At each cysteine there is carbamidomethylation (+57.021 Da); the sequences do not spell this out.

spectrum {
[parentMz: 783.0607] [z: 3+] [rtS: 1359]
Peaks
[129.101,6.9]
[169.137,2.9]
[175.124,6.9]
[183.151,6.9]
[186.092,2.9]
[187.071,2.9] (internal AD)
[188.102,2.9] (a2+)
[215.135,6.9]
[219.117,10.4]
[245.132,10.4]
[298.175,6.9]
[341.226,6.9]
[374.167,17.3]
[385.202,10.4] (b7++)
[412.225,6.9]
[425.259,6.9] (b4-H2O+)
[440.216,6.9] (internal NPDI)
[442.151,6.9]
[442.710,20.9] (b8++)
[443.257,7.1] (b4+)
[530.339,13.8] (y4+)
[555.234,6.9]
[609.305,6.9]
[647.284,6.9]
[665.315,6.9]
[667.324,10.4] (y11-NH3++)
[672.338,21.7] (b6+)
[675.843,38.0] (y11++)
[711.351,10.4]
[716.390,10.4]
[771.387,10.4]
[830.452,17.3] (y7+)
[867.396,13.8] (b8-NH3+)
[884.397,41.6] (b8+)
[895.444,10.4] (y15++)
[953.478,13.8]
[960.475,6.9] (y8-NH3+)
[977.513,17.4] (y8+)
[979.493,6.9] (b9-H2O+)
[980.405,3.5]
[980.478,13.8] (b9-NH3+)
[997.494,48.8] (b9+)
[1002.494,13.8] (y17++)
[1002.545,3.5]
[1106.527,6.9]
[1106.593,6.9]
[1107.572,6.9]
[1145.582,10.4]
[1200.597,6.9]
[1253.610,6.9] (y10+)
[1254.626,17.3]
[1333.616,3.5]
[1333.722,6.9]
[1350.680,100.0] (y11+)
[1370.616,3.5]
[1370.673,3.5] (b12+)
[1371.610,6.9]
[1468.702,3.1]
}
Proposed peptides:
#1 NTKVDNPDIPFEFNADNLKR | firm
Formula: C103H159N29O34
Theoretical neutral mass: 2346.1604 Da
Precursor error: -0.1 ppm
Share of listed intensity explained: 63%
Order not fixed by the main ion series: N1-K3, F11-E12, N14-D16, N17-R20

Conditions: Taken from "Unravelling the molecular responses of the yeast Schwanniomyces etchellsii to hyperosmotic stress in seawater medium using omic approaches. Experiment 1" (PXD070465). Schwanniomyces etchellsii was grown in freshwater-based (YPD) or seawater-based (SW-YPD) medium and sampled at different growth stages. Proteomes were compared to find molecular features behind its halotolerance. The sample: organism: Schwanniomyces etchellsii; strain: CECT 11406; material: yeast cells. Digestion: trypsin. The mass spectrometer used for acquisition was TripleTOF 6600+.